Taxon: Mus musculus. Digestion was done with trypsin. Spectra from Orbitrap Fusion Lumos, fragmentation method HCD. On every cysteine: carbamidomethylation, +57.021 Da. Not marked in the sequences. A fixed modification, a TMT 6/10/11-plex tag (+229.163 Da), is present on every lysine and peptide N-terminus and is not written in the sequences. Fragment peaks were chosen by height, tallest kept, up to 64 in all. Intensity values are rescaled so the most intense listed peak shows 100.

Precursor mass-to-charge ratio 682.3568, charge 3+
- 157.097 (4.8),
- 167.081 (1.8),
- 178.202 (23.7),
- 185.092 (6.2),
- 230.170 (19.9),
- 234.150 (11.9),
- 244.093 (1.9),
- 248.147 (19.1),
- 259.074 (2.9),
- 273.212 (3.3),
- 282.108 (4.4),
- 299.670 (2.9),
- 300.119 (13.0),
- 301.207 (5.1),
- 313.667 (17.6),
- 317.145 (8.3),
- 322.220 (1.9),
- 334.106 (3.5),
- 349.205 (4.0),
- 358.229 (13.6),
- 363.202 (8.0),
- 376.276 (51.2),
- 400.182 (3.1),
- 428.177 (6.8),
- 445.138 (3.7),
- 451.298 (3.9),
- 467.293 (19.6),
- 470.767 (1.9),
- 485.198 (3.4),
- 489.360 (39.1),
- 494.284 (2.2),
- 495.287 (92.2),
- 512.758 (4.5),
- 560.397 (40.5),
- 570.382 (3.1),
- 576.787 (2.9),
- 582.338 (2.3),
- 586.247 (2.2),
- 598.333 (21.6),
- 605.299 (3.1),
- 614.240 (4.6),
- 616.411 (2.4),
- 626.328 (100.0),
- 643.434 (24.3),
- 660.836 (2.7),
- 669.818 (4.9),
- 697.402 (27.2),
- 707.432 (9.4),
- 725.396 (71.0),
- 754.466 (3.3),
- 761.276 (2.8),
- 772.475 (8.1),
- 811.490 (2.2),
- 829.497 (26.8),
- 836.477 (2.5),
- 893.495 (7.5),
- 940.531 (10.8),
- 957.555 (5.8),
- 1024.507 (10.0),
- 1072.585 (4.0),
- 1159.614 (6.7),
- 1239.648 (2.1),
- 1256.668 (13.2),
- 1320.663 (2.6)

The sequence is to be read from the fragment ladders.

Precursor (3+) at m/z 682.3568: neutral mass 2044.049 Da.

y ions in order from the C-terminus, measured from water plus a proton (19.018):
y1 376.276: +357.258 = K(+229.16)
y2 489.360: +113.084 = L/I
y3 560.397: +71.037 = A
y4 707.432: +147.035 = M(+15.99)
y5 836.477: +129.045 = E
y6 893.495: +57.018 = G
y 1320.663: +427.168 = an unread stretch
MH+ exceeds the last y ion by 724.39, corresponding to an unread stretch

b ladder, read from the N-terminal end, beginning with a proton (1.007):
b1 301.207: +300.200 = A with the terminal +229.16
b2 358.229: +57.022 = G
b3 495.287: +137.058 = H
b4 626.328: +131.041 = M
b5 725.396: +99.068 = V
b 1024.507: +299.111 = an unread stretch

Across the two ladders, b 1024.507 to the complement of y 893.495: 128.06 = Q

These steps get as far as AGHMV<gap 299.111>QGEM[Oxidation]ALK, leaving the gaps open. Each L may be isoleucine.

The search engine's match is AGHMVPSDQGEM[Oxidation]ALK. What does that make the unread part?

PSD accounts for the 299.111 gap (calc. 299.112).
Its calculated mass is 2044.049 Da, and the precursor gives 2044.049.

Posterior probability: 99%
Marked peaks: int PS-CO = 157.10, int PS-H2O = 167.08, int PS = 185.09, intact tag = 230.17, int DQ = 244.09, b3^2+ = 248.15, a1 = 273.21, int PSD-H2O = 282.11, int PSD = 300.12, b1 = 301.21, b4^2+ = 313.67, int GEM[Oxidation] = 334.11, b2 = 358.23, b5^2+ = 363.20, y1 = 376.28, int PSDQ = 428.18, a3 = 467.29, int PSDQG = 485.20, y2 = 489.36, b3 = 495.29, b8^2+ = 512.76, y3 = 560.40, b9^2+ = 576.79, a4 = 598.33, b10^2+ = 605.30, int PSDQGE = 614.24, b4 = 626.33, y4-CH4SO = 643.43, y10^2+ = 660.84, b11^2+ = 669.82, a5 = 697.40, y4 = 707.43, b5 = 725.40, y5-CH4SO = 772.48, y6-CH4SO = 829.50, y5 = 836.48, y6 = 893.50, y7-CH4SO = 957.56, b8 = 1024.51, y8-CH4SO = 1072.59, y9-CH4SO = 1159.61, y10-CH4SO = 1256.67, y10 = 1320.66